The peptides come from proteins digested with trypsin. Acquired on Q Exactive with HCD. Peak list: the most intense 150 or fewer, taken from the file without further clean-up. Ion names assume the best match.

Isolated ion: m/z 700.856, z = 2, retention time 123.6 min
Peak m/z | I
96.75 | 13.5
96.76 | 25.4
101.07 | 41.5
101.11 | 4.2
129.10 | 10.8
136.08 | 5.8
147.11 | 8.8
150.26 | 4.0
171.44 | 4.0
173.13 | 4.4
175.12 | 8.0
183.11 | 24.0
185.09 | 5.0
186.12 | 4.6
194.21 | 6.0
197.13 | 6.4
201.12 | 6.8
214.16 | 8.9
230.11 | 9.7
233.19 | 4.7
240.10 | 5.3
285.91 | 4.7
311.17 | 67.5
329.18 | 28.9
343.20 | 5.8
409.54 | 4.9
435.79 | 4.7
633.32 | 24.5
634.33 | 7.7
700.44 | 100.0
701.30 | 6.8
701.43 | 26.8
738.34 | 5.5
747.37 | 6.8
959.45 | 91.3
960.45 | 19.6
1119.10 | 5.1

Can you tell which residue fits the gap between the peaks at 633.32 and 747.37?
The match is asparagine (N): gap 114.05, residue mass 114.04.

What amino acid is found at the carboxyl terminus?
That is lysine (K).

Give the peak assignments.
147.11: y1 +K
633.32: y5
747.37: y6 +N
959.45: y8 +PD
201.12: b2 +VT
329.18: b3 +Q
129.10: y1-H2O
183.11: b2-H2O
311.17: b3-H2O
173.13: a2
230.11: internal-TQ
343.20: internal-TQI
101.07: imm. Q
136.08: imm. Y
634.33: y5 M+1
960.45: y8 M+1

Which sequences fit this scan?
VTQIPDNPPEYK [secure]

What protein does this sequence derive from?
Terpene cyclase/mutase family member (TRIADDRAFT_22852, B3RQW9, Trichoplax adhaerens), residues 411 to 422.

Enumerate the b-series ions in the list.
b2 and b3.

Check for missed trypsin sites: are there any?
There are none.